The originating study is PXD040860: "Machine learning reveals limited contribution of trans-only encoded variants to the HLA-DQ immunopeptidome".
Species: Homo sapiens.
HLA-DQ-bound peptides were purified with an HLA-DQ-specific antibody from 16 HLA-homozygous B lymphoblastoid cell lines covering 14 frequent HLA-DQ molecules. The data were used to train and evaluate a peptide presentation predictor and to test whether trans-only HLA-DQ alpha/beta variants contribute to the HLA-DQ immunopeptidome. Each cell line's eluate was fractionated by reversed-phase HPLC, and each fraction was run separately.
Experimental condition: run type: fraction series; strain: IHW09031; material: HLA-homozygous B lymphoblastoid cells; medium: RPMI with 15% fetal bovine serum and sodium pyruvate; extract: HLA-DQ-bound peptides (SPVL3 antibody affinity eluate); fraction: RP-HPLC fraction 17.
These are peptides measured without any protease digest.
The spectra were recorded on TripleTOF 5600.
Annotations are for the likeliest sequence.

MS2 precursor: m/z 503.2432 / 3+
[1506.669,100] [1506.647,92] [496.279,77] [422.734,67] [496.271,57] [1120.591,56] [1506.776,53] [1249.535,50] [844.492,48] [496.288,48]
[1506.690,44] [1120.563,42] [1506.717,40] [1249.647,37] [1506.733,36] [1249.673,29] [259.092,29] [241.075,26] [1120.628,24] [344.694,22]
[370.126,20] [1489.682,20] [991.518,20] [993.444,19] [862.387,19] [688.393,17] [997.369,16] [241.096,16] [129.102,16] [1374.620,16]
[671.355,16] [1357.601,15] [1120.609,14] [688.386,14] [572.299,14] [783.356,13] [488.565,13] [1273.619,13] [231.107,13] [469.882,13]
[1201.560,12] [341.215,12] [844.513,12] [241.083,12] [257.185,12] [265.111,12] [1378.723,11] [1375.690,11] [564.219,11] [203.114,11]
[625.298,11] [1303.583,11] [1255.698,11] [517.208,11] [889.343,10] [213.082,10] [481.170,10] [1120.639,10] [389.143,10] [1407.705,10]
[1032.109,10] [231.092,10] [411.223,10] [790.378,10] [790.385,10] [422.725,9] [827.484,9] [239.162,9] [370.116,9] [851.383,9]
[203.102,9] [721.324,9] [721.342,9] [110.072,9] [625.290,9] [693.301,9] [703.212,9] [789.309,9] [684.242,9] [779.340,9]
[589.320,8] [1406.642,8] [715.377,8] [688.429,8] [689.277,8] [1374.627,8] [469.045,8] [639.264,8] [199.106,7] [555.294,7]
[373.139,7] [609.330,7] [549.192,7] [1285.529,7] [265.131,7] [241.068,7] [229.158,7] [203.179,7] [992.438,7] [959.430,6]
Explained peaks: 589.320 y_5, 688.386 y_6, 344.694 y_6 2+, 844.492 y_8, 422.734 y_8 2+, 991.518 y_9, 496.279 y_9 2+, 1120.591 y_10, 1249.647 y_11, 625.298 y_11 2+, 1378.723 y_12, 259.092 b_2, 572.299 y_5-NH3, 671.355 y_6-NH3, 241.083 b_2-H2O, 370.126 b_3-H2O, 231.092 a_2
Peptide candidates:
#1 EEEEFGVVGNRSR [very high, 99%]
Modifications: none; Elemental formula: C62H98N20O24; Mass error: +1.0 ppm; Cleavages seen: 7 of 12; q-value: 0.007; Species: Homo sapiens; Precursor neutral mass: 1506.708 Da